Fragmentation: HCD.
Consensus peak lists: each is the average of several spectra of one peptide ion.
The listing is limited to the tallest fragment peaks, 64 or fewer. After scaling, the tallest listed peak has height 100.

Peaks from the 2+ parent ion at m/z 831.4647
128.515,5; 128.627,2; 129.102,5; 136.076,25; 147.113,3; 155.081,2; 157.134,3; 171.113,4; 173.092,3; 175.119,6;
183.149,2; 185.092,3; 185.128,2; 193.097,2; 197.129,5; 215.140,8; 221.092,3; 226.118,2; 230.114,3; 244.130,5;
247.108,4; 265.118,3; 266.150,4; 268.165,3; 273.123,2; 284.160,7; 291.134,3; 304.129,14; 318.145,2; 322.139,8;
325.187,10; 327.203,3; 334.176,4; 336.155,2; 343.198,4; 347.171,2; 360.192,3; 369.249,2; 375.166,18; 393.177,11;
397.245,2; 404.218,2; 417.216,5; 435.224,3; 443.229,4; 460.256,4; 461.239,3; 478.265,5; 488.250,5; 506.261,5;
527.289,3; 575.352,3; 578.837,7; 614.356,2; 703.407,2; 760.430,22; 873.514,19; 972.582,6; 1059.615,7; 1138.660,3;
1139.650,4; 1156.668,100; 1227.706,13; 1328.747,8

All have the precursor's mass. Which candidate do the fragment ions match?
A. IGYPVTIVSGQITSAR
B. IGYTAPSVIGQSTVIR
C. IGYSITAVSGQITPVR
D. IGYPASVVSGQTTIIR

(B)

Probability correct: 0.99
Fragment assignments: y11 at 1156.67, immonium Y at 136.08, y7 at 760.43, y8 at 873.51, int(GYT-H2O) at 304.13, y12 at 1227.71, int(GYTA) at 393.18, int(GYT) at 322.14, y13 at 1328.75, y10 at 1059.62, y11++ at 578.84, int(PSV) at 284.16, y1 at 175.12, y9 at 972.58, b5-H2O at 488.25, b4-H2O at 417.22, b5 at 506.26, a5 at 478.27, b2 at 171.11, int(YT-H2O) at 247.11, b3 at 334.18, int(PSV-H2O) at 266.15, y11-NH3 at 1139.65, int(PS) at 185.09, y5 at 575.35, y11-H2O at 1138.66, int(YT) at 265.12, int(GY) at 221.09, int(TA) at 173.09, b4 at 435.22, y6 at 703.41, int(GQS) at 273.12, int(PSVI) at 397.25, int(YTA) at 336.16, y12++ at 614.36, int(YTA-H2O) at 318.15, int(GY-CO) at 193.10, int(TA-H2O) at 155.08